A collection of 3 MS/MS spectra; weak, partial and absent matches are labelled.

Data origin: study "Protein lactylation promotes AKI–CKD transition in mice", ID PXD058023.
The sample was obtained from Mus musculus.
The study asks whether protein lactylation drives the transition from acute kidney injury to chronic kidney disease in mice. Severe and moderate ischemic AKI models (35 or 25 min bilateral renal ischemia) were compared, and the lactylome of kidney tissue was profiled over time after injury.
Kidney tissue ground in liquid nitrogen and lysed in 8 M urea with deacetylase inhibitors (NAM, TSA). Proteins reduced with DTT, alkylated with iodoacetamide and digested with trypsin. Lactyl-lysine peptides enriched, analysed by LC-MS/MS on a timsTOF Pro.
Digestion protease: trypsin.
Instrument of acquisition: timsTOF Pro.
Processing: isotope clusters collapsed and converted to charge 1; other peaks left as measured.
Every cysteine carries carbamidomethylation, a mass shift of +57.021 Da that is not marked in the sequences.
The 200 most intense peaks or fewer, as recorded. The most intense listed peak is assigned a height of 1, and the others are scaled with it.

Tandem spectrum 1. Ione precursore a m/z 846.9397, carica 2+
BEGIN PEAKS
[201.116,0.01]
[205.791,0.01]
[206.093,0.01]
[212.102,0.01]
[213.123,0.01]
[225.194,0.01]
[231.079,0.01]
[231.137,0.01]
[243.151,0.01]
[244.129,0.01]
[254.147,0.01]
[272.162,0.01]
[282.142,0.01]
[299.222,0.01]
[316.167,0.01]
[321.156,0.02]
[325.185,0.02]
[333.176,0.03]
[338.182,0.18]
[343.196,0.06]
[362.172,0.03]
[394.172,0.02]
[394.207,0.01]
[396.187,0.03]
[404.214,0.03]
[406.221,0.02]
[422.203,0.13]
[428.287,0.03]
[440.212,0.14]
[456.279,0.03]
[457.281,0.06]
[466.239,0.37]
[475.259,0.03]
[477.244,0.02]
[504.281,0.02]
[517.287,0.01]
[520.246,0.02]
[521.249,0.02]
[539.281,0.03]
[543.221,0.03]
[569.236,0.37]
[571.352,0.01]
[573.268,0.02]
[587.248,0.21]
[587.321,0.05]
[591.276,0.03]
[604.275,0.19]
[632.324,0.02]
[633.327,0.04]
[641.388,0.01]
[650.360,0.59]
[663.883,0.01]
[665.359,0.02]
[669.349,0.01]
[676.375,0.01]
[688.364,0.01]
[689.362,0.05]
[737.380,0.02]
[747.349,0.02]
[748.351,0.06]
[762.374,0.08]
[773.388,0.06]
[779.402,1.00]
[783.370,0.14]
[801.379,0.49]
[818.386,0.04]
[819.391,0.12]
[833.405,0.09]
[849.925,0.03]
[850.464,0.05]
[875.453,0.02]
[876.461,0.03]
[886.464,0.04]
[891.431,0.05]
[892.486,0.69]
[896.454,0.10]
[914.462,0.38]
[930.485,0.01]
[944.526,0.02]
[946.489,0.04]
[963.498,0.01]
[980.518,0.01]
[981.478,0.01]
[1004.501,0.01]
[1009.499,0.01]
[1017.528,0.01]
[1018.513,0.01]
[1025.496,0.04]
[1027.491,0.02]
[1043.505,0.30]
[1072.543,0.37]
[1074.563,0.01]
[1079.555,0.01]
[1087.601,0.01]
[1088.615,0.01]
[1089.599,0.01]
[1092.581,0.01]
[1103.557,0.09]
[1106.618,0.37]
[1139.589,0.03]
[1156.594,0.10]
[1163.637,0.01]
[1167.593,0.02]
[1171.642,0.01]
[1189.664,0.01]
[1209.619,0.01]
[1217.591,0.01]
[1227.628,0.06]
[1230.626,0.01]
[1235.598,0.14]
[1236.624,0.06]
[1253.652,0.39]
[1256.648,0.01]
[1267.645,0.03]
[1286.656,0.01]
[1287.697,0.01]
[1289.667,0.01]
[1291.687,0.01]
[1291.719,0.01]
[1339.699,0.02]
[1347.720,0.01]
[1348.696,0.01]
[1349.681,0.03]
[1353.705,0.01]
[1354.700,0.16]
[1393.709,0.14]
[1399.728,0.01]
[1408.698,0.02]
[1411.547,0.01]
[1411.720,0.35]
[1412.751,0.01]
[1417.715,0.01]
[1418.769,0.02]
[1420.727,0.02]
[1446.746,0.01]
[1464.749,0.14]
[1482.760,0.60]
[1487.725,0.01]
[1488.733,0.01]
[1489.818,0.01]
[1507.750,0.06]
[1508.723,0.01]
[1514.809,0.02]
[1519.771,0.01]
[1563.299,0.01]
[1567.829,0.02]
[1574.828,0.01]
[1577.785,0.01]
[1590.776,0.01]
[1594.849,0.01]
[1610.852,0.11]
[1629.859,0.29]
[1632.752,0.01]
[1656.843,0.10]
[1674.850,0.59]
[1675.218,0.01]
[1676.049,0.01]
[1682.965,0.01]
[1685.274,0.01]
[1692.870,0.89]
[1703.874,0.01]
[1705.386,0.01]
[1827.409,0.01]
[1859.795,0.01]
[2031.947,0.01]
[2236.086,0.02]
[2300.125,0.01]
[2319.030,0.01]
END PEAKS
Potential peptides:
* IASAIM[+15.9949]K[+72.0211]AADEVAEGK as its M+1 isotope, probability 0.40
Precursor neutral mass: 1691.865 Da (M+1 peak)
Annotated peaks:
b3-H2O	254.147
b3	272.162
b4-H2O	325.185
y3	333.176
b4	343.196
y4	404.214
a5	428.287
b5	456.279
y6	632.324
y6 isotope	633.327
y7	747.349
y7 isotope	748.351
b15++	773.388
y8	818.386
y8 isotope	819.391
b10-NH3	1043.505
y12	1349.681
y13	1420.727
y14	1507.750

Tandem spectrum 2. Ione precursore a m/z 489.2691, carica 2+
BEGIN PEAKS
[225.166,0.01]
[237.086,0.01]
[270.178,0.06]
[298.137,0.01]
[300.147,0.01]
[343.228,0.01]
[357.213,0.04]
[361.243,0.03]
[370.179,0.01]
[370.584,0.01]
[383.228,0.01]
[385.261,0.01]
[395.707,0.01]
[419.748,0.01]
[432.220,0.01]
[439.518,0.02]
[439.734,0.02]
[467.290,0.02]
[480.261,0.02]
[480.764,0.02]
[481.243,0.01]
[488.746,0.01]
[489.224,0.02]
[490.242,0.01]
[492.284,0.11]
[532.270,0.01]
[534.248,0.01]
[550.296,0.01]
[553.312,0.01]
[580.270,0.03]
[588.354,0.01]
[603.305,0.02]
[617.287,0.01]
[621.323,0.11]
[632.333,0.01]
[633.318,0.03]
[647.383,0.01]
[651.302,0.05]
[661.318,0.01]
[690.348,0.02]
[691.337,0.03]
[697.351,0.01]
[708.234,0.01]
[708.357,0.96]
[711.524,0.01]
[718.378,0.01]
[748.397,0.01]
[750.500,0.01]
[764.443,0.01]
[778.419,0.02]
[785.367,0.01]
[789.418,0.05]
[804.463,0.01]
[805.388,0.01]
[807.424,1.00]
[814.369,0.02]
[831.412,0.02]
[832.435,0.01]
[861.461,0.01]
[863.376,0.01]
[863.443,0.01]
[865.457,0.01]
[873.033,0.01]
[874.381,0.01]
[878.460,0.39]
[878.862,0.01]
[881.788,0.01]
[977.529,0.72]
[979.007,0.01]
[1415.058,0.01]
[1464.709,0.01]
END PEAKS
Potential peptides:
* VAVSEMK[+86.0368]K, probability 0.90
Monoisotopic mass: 976.5263 Da
Bond coverage: 7 of 7
Protein: Cytoplasmic aconitate hydratase (Aco1, P28271)
Residues: 380-387
Precursor neutral mass: 976.524 Da
Annotated peaks:
b3	270.178
b4	357.213
y2	361.243
y6-NH3++	395.707
y7++	439.734
precursor-H2O++	480.261
y3	492.284
y4-H2O	603.305
b6	617.287
y4	621.323
y5-H2O	690.348
y5-NH3	691.337
y5	708.357
y6-H2O	789.418
y6	807.424
b7	831.412
y7	878.460
precursor	977.529

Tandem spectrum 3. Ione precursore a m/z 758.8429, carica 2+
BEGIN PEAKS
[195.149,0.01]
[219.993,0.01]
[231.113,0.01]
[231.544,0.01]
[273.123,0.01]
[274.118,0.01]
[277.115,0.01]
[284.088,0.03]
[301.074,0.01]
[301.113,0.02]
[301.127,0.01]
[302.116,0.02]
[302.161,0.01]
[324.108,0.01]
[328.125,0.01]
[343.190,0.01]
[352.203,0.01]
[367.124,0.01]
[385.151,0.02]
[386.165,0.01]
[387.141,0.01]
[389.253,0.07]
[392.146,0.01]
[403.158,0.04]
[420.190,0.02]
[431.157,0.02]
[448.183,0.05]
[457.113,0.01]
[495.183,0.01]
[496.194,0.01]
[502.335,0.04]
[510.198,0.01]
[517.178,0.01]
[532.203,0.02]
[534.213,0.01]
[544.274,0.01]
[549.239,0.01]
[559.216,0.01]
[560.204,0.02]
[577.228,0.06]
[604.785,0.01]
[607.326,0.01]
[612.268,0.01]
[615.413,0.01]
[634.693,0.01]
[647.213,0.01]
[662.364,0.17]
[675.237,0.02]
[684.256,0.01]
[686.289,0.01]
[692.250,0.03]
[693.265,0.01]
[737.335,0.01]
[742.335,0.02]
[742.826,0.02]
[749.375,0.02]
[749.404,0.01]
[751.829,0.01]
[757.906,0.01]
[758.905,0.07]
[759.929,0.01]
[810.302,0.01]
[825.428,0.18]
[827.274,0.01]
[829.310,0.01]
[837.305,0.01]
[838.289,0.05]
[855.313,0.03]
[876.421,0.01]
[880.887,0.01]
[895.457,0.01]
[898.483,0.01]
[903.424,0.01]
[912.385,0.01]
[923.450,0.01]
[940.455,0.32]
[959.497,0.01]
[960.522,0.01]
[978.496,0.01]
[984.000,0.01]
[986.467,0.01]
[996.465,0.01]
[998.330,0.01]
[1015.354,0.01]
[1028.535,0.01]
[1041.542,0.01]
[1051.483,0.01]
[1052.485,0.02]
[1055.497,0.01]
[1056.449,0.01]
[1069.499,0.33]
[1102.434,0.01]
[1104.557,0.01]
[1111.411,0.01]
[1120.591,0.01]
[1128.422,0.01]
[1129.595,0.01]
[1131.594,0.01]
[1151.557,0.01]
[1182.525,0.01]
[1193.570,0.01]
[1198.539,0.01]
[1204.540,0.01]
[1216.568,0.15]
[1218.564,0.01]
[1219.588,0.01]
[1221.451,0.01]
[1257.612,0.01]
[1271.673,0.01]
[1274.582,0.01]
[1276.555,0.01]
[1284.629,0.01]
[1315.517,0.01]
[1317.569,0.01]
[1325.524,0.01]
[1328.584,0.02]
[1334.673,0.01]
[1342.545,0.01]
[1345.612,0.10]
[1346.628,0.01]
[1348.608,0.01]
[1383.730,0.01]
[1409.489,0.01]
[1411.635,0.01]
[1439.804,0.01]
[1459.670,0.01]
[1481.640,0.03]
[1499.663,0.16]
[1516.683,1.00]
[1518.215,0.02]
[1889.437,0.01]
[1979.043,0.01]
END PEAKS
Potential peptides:
* GNEFEDYCLK[+86.0368]R, probability 0.90
Monoisotopic mass: 1515.6664 Da
Bond coverage: 10 of 10
Protein: Probable ATP-dependent RNA helicase DDX6 (Ddx6, P54823)
Residues: 95-105
Precursor neutral mass: 1515.671 Da
Annotated peaks:
a3	273.123
b3-NH3	284.088
b3	301.113
y2	389.253
internal FED	392.146
a4	420.190
b4-NH3	431.157
b4	448.183
y3	502.335
b5-H2O	559.216
b5-NH3	560.204
b5	577.228
y4	662.364
b6	692.250
y5	825.428
b7-H2O	837.305
b7-NH3	838.289
b7	855.313
y6	940.455
b8-NH3	998.330
b8	1015.354
y7-H2O	1051.483
y7-NH3	1052.485
y7	1069.499
b9-NH3	1111.411
b9	1128.422
y8	1216.568
b10-NH3	1325.524
y9-NH3	1328.584
b10	1342.545
y9	1345.612
y10	1459.670
precursor	1516.683